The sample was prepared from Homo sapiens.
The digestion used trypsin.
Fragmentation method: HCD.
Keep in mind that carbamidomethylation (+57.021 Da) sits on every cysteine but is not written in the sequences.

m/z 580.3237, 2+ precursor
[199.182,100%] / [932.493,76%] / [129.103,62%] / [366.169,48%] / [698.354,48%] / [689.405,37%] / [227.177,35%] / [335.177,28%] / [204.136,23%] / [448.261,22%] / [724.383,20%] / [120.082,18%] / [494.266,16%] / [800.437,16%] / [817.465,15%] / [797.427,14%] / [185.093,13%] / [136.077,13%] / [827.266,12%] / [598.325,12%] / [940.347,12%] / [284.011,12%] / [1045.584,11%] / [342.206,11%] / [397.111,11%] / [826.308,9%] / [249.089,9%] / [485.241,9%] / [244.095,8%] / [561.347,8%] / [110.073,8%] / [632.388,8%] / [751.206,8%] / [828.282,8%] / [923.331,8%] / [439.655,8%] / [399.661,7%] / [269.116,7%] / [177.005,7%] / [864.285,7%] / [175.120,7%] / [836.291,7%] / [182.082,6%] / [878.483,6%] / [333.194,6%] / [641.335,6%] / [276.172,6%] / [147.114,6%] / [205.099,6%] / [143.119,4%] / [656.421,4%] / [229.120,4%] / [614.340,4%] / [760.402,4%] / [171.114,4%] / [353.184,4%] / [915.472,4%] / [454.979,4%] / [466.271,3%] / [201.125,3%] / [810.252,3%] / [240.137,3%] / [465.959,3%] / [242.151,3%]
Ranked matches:
1) LLDQGALLMGK isolated at M+1, 90%
Modifications: none
Formula: C51H91N13O15S
Residues the ladder does not order: none
Peak assignments: y1 at 147.114, y2 at 204.136, y3 at 335.177, y4 at 448.261, y5 at 561.347, y6 at 632.388, y7 at 689.405, y8 at 817.465, y9 at 932.493, y10 at 1045.584, b2 at 227.177, b3 at 342.206, b6 at 598.325, y1-H2O at 129.103, y8-NH3 at 800.437, y9-NH3 at 915.472, a2 at 199.182, internal LD-CO at 201.125, internal LD at 229.120, internal GAL at 242.151, internal DQ at 244.095